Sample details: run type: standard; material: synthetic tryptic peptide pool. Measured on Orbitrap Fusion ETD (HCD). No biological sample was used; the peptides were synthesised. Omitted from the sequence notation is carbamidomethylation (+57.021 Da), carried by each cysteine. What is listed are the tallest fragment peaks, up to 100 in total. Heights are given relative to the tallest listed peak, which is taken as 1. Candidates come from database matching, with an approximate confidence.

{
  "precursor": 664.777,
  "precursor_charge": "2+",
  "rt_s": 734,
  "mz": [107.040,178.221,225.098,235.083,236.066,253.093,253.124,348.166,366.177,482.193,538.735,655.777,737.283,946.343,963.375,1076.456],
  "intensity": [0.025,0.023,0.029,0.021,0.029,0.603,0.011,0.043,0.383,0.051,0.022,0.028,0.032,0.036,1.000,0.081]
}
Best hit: DHETTMACAHR (confidence 60%)
Assigned peaks:
- y9, 1076.456
- y9^2+, 538.735
- b2, 253.093
- b8, 946.343
- y3-NH3, 366.177
- b2-H2O, 235.083
- a2, 225.098
- prec-H2O^2+, 655.777